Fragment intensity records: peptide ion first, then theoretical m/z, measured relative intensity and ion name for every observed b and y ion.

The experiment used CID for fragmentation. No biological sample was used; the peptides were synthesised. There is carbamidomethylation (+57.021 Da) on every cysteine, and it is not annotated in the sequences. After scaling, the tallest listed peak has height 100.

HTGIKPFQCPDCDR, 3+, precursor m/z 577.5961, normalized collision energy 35
> 175.119|11.22 = y(1)+
> 239.114|16.26 = b(2)+
> 269.161|0.39 = b(5)++
> 283.105|0.80 = y(4)++
> 290.146|0.95 = y(2)+
> 296.135|2.69 = b(3)+
> 331.632|3.52 = y(5)++
> 391.221|4.24 = b(7)++
> 409.219|4.35 = b(4)+
> 450.177|22.02 = y(3)+
> 455.251|2.13 = b(8)++
> 475.676|3.66 = y(7)++
> 535.266|13.87 = b(9)++
> 537.314|6.35 = b(5)+
> 549.211|15.28 = y(8)++
> 583.792|1.98 = b(10)++
> 597.737|8.55 = y(9)++
> 634.367|0.81 = b(6)+
> 641.306|11.69 = b(11)++
> 662.256|46.68 = y(5)+
> 718.326|5.30 = y(11)++
> 721.321|4.18 = b(12)++
> 746.837|100.00 = y(12)++
> 778.835|23.46 = b(13)++
> 781.436|3.09 = b(7)+
> 797.361|44.26 = y(13)++
> 822.287|14.99 = y(6)+
> 909.494|3.55 = b(8)+
> 950.345|2.94 = y(7)+
> 1069.525|2.20 = b(9)+
> 1097.414|2.23 = y(8)+
> 1194.467|7.10 = y(9)+

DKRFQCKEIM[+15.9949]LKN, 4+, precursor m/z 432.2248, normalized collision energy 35
> 131.081|0.79 = y(2)++
> 133.061|9.12 = y(1)+
> 134.082|1.18 = b(3)+++
> 183.104|2.90 = b(4)+++
> 200.619|2.81 = b(3)++
> 244.129|8.37 = b(2)+
> 261.141|17.54 = y(4)++
> 261.156|17.54 = y(2)+
> 274.153|2.72 = b(4)++
> 279.134|1.81 = b(6)+++
> 317.683|11.81 = y(5)++
> 321.832|3.95 = b(7)+++
> 338.182|4.81 = b(5)++
> 351.181|3.92 = y(8)+++
> 364.847|17.11 = b(8)+++
> 374.240|31.23 = y(3)+
> 382.205|10.06 = y(6)++
> 393.867|75.88 = y(9)+++
> 402.541|20.57 = b(9)+++
> 418.198|18.33 = b(6)++
> 442.890|7.89 = y(10)+++
> 446.252|10.65 = y(7)++
> 451.553|11.94 = b(10)+++
> 482.245|55.13 = b(7)++
> 489.248|34.72 = b(11)+++
> 494.923|100.00 = y(11)+++
> 521.275|29.66 = y(4)+
> 526.267|45.78 = y(8)++
> 531.946|46.56 = b(12)+++
> 537.622|92.72 = y(12)+++
> 546.766|18.16 = b(8)++
> 547.299|23.14 = b(4)+
> 590.297|8.95 = y(9)++
> 603.308|9.37 = b(9)++
> 634.359|6.30 = y(5)+
> 663.831|7.90 = y(10)++
> 675.357|5.36 = b(5)+
> 676.826|11.47 = b(10)++
> 733.368|21.77 = b(11)++
> 763.402|2.46 = y(6)+
> 797.416|0.22 = b(12)++
> 835.388|0.78 = b(6)+
> 891.497|0.21 = y(7)+
> 963.483|0.48 = b(7)+
> 1051.527|0.09 = y(8)+
> 1092.526|0.26 = b(8)+
> 1205.609|0.10 = b(9)+

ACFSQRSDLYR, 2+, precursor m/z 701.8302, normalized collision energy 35
> 232.075|4.63 = b(2)+
> 327.166|0.21 = y(5)++
> 338.182|6.26 = y(2)+
> 375.671|0.42 = b(6)++
> 379.143|1.90 = b(3)+
> 405.217|1.88 = y(6)++
> 419.187|0.37 = b(7)++
> 451.266|100.00 = y(3)+
> 466.175|1.26 = b(4)+
> 469.246|2.05 = y(7)++
> 476.701|0.78 = b(8)++
> 512.762|3.18 = y(8)++
> 533.243|0.40 = b(9)++
> 566.293|5.18 = y(4)+
> 594.234|1.25 = b(5)+
> 614.774|1.27 = b(10)++
> 653.325|14.95 = y(5)+
> 666.312|4.59 = y(10)++
> 750.335|7.01 = b(6)+
> 809.426|1.52 = y(6)+
> 837.367|1.69 = b(7)+
> 937.485|2.15 = y(7)+
> 952.394|68.12 = b(8)+
> 1024.517|0.49 = y(8)+
> 1065.478|6.81 = b(9)+
> 1171.585|0.20 = y(9)+
> 1228.542|4.20 = b(10)+